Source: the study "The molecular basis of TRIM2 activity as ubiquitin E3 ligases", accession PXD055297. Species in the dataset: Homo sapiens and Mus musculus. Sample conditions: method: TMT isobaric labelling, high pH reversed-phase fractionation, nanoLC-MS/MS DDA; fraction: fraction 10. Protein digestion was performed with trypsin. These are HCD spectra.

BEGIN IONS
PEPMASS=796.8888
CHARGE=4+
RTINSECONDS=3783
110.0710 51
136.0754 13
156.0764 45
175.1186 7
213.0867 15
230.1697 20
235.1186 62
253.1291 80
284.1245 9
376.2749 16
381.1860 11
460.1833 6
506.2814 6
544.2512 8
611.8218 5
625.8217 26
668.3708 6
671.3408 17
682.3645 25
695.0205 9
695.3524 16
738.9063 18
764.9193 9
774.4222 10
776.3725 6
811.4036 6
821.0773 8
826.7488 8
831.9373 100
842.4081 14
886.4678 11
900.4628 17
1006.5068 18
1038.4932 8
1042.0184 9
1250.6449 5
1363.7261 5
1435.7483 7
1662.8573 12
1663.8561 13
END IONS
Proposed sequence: (tmt)-FERPQYAEILADHPDAPM(ox)SQVYGAPH (0.95)
Elemental formula: C140[13C]4H211N36[15N]O43S; Calculated mass: 3183.5287 Da; Error: -0.8 ppm; Share of listed intensity explained: 86%; Backbone bonds with an ion: 13 of 25; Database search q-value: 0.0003; Observed mass: 3183.526 Da
What each peak is:
H immonium 110.0710
Y immonium 136.0754
y1 156.0764
int. PD 213.0867
intact tag 230.1697
y2-H2O 235.1186
y2 253.1291
int. PDA 284.1245
y4 381.1860
int. PM(ox)SQ 460.1833
b2 506.2814
y5 544.2512
b8^2 625.8217
b15^3 671.3408
b9^2 682.3645
b16^3 695.0205
b16^3+i 695.3524
b10^2 738.9063
b11^2 774.4222
b12^2 831.9373
b13^2 900.4628
b15^2 1006.5068
y10-CH4SO 1038.4932
b16^2 1042.0184
b8 1250.6449
b9 1363.7261
b12 1662.8573
b12+i 1663.8561